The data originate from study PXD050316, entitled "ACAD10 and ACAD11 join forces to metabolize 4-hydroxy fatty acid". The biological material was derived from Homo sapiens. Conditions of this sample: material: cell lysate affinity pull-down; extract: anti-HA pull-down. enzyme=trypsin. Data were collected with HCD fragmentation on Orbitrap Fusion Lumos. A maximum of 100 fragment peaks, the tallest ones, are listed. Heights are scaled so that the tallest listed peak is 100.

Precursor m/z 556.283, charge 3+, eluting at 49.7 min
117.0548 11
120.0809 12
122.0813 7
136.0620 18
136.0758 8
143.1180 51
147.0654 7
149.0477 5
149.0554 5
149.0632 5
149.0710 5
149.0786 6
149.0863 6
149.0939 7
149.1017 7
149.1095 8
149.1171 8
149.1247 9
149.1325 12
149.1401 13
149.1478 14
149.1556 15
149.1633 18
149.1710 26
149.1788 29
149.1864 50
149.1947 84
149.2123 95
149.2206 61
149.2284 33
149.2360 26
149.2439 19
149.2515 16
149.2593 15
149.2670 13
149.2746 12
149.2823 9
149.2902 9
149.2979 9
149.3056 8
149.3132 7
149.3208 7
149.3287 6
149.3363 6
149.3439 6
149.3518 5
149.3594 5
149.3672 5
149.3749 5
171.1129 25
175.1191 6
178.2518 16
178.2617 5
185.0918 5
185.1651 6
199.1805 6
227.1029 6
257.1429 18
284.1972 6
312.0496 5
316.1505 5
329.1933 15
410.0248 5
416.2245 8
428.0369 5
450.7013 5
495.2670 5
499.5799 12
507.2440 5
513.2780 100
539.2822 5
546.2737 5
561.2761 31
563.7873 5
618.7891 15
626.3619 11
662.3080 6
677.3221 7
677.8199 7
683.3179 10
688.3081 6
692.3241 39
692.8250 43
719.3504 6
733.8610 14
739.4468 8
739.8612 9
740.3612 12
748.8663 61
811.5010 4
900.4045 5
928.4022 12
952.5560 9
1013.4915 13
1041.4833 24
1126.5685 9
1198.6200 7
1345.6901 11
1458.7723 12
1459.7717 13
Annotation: {"y1 +R": 175.1191, "y3 +PG": 329.1933, "y4 +S": 416.2245, "y5 +P": 513.2780, "y5(2+)": 257.1429, "y6 +I": 626.3619, "y7 +L": 739.4468, "y10 +GGV": 952.5560, "y12(2+) +D(+37.95)M": 618.7891, "y13(2+) +F": 692.3241, "y14(2+) +I": 748.8663, "y14(3+)": 499.5799, "b2 +AV": 171.1129, "b3 +I": 284.1972, "b10": 1041.4833, "y5-18": 495.2670, "y13-18(2+)": 683.3179, "y14-18(2+)": 739.8612, "a2": 143.1180, "imm F": 120.0809, "y13(2+) iso1": 692.8250, "y14-18(2+) iso1": 740.3612}
Plausible peptides:
1. AVIFDMGGVLIPSPGR and a calcium ion in place of two protons (+37.947 Da), position not fixed by the fragments | fairly high, 90%